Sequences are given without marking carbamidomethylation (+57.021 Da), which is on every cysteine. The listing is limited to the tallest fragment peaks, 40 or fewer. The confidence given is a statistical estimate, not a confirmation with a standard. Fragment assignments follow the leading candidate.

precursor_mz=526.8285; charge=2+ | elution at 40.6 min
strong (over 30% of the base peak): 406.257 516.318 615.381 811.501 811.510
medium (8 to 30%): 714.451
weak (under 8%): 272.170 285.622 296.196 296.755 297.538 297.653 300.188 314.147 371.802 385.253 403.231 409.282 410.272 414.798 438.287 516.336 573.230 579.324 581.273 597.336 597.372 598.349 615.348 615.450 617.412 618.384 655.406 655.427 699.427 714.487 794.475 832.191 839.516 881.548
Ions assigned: 403.231: y3 +IDR; 516.318: y4 +L; 615.381: y5 +V; 714.451: y6 +V; 811.501: y7 +P; 406.257: y7^2; 597.372: y5-H2O; 598.349: y5-NH3; 794.475: y7-NH3; 296.196: internal-PVV; 409.282: internal-IPVV
Possible peptides:
#1 AGIPVVLIDR - 99%
Elemental formula: C48H85N13O13 | Precursor error: +3.3 ppm | Cleavages seen: 5 of 9 | Organism: Brucella abortus | Measured neutral mass: 1051.642 Da

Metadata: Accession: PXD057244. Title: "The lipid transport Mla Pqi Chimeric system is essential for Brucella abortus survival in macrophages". Organism of origin: Brucella abortus. The study characterises Mpc, a lipid transport complex with homology to the Mla and Pqi systems, in Brucella abortus, looking at its roles in envelope stress tolerance, macrophage survival and outer membrane vesicle lipid composition. This proteomics dataset is a Strep-tag pull-down of MpcA from a strain carrying chromosomal MpcA-StrepTag, used to identify its interaction partners. Recorded for this sample: material: cell lysate; extract: Strep-tag affinity pull-down of MpcA (MagStrep XT beads). Proteins were digested with trypsin. Which instrument? timsTOF Pro.